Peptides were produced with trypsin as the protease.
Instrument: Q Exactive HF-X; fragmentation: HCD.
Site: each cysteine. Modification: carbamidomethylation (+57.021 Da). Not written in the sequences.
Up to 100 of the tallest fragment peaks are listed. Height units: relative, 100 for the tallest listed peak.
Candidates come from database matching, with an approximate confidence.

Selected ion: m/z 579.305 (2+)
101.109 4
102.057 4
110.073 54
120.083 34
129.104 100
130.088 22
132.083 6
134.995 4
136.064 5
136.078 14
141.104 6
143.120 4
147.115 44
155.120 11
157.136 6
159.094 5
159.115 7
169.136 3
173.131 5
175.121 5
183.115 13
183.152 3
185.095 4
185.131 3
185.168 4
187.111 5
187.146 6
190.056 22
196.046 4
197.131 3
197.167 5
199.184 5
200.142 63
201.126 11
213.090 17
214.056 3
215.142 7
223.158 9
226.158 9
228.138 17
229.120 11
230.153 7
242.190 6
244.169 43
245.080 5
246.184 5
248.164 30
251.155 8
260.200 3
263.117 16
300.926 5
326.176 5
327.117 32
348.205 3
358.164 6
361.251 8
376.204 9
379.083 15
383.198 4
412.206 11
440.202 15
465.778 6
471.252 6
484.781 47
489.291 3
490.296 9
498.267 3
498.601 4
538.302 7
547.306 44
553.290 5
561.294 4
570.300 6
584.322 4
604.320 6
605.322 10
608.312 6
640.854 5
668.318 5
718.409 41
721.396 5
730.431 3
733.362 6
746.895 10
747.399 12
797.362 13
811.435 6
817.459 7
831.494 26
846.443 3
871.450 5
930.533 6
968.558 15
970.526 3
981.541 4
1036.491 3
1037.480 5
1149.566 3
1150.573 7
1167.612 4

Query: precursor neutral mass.
The calculation (m/z − 1.00728) × 2 returns 1156.595 Da.

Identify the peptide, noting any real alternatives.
{"(ac)-M(ox)HILDEITK": "99%"}

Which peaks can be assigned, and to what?
immonium K at 101.109, immonium E at 102.057, immonium H at 110.073, y1-H2O at 129.104, y1-NH3 at 130.088, y1 at 147.115, b1 at 190.056, y2-H2O at 230.153, y2 at 248.164, b2-CH4SO at 263.117, b2 at 327.117, int. LDE at 358.164, y3 at 361.251, b3-CH4SO at 376.204, a3 at 412.206, b3 at 440.202, int. ILDE at 471.252, y8²⁺ at 484.781, b4-CH4SO at 489.291, y4 at 490.296, precursor-CH4SO²⁺ at 547.306, b4 at 553.290, precursor-H2O²⁺ at 570.300, b5-CH4SO at 604.320, y5 at 605.322, b5 at 668.318, y6 at 718.409, b6-CH4SO at 733.362, b6 at 797.362, y7 at 831.494, b7-CH4SO at 846.443, y8 at 968.558

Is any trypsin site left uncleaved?
The peptide contains none.